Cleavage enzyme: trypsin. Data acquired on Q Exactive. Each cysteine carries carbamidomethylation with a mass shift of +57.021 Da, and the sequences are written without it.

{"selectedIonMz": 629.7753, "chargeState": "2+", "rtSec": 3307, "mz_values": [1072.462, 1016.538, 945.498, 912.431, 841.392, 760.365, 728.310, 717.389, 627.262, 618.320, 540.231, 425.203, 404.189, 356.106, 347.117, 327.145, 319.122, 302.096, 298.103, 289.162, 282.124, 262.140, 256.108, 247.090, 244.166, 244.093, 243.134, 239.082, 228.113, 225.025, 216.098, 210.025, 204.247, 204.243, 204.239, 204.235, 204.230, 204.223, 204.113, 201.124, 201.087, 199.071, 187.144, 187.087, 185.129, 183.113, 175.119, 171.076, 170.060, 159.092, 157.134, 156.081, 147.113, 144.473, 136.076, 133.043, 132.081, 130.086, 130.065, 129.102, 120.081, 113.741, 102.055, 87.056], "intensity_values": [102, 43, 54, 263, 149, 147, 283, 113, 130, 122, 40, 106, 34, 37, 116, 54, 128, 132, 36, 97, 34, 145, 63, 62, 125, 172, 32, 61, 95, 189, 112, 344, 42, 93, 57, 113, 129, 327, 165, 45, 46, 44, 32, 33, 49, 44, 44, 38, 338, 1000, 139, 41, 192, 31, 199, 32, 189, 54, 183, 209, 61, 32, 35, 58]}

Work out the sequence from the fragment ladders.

The 2+ precursor at m/z 629.7753 corresponds to a neutral mass of 1257.536 Da.

From a start of water plus a proton (19.018), the y ions read from the C-terminal end:
y1 147.113: +128.095 = K
y2 262.140: +115.027 = D
y3 425.203: +163.063 = Y
y4 540.231: +115.028 = D
y5 627.262: +87.031 = S
y6 728.310: +101.048 = T
y7 841.392: +113.082 = L/I
y8 912.431: +71.039 = A
y9 1072.462: +160.031 = C(+57.02)
Mass difference, last y ion to MH+: 186.08 = W

The match is WCALTSDYDK (calculated mass 1257.534 Da). The mass differences alone cannot distinguish L from I.

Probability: 99%
Labelled peaks: 129.102: y1-H2O; 130.086: y1-NH3; 133.043: C(cam) immonium; 136.076: Y immonium; 147.113: y1; 159.092: W immonium; 262.140: y2; 319.122: a2; 347.117: b2; 425.203: y3; 540.231: y4; 627.262: y5; 728.310: y6; 841.392: y7; 912.431: y8; 1072.462: y9